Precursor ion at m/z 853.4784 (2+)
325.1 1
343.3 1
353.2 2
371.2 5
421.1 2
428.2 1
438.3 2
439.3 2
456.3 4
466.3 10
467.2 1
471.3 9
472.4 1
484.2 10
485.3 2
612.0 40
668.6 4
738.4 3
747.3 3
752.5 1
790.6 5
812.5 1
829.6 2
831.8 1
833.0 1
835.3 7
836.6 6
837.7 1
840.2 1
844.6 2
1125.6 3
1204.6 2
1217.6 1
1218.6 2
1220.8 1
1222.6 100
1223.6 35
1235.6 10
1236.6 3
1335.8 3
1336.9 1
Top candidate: IGTVIPPSENQVPNIK (fairly high, 90%)
Modified residues: none
Elemental formula: C76H128N20O24
Explained intensity: 84%
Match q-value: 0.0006
Source protein: Protein SPA2 (SPA2, P23201)
Residues: 676-691
Species: Saccharomyces cerevisiae
Neutral mass: 1704.942 Da
Residues whose order the peaks leave open: I1-V4, P7-V12, P13-K16
Fragment matches:
471.3,y(4)
1125.6,y(10)
1222.6,y(11)
612.0,y(11)^2
1335.8,y(12)
668.6,y(12)^2
371.2,b(4)
484.2,b(5)
1235.6,b(12)
353.2,b(4)-H2O
466.3,b(5)-H2O
747.3,b(8)-H2O
456.3,a(5)
467.2,b(5)-H2O+i
472.4,y(4)+i
485.3,b(5)+i
1223.6,y(11)+i
1236.6,b(12)+i
1336.9,y(12)+i

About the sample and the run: In terms of species, the sample is from Saccharomyces cerevisiae. The study looks for older proteins that are asymmetrically kept by budding yeast mother cells during division. Cells were synchronized in G1 with alpha-factor mating pheromone, then grown through one cycle while newly made proteins were labelled with a stable isotope amino acid. Mother and daughter cells were then separated and analysed in three datasets, each split into fractions. Sample conditions: material: daughter cells; treatment: alpha-factor synchronization; time: one cell cycle after G1 release; fraction: fraction 11. Protein cleavage by trypsin. The instrument in this experiment was LTQ Orbitrap. Expect fragment mass errors of up to 0.5 m/z.